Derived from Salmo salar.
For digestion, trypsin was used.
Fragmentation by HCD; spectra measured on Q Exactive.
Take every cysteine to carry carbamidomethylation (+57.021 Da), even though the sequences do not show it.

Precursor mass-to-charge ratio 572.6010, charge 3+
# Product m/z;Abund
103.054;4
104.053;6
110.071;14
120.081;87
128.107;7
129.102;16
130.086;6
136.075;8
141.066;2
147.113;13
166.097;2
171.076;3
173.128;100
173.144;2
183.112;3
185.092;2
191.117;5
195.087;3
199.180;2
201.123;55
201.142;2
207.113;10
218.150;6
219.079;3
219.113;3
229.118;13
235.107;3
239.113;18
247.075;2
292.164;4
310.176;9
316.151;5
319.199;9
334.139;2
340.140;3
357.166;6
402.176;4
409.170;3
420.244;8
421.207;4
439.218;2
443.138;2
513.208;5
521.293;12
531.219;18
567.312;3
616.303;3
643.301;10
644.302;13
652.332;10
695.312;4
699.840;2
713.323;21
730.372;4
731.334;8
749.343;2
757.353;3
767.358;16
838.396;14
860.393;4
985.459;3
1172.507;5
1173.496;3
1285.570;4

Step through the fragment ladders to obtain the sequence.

With m/z 572.6010 and charge 3+, the precursor has a neutral mass of 1714.781 Da.

We read the y series from the C-terminus, starting from water plus a proton (19.018):
y1 147.113: +128.095 = K
y2 218.150: +71.037 = A
y3 319.199: +101.049 = T
y4 420.244: +101.045 = T
y5 521.293: +101.049 = T
y6 652.332: +131.039 = M
y7 767.358: +115.026 = D
y8 838.396: +71.038 = A
y9 985.459: +147.063 = F
From the last y ion to the whole peptide (MH+): 730.33 = an unresolved gap

b series, reading in from the N-terminus, initial value a proton (1.007):
b2 239.113: +238.106 = a mass that would fit H + T
b3 402.176: +163.063 = Y
b4 531.219: +129.043 = E
b5 644.302: +113.083 = L/I
b6 731.334: +87.032 = S

These steps get as far as [238.106]YELSFADMTTTAK, leaving the gaps open. Leu and Ile weigh the same, so both are written L.

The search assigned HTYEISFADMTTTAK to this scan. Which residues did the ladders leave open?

HT accounts for the 238.106 gap (calc. 238.107).
The peptide's calculated mass is 1714.787 Da.

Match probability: 99%
Ion assignments:
104.053 immonium M
110.071 immonium H
120.081 immonium F
129.102 y1-H2O
130.086 y1-NH3
136.075 immonium Y
147.113 y1
191.117 internal FA-CO
201.123 y2-NH3
207.113 internal SF-CO
218.150 y2
219.079 internal DM-CO
219.113 internal FA
235.107 internal SF
239.113 b2
247.075 internal DM
319.199 y3
334.139 internal FAD
357.166 b6-H2O²⁺
402.176 b3
420.244 y4
513.208 b4-H2O
521.293 y5
531.219 b4
644.302 b5
652.332 y6
713.323 b6-H2O
731.334 b6
749.343 y7-H2O
767.358 y7
838.396 y8
860.393 b7-H2O
985.459 y9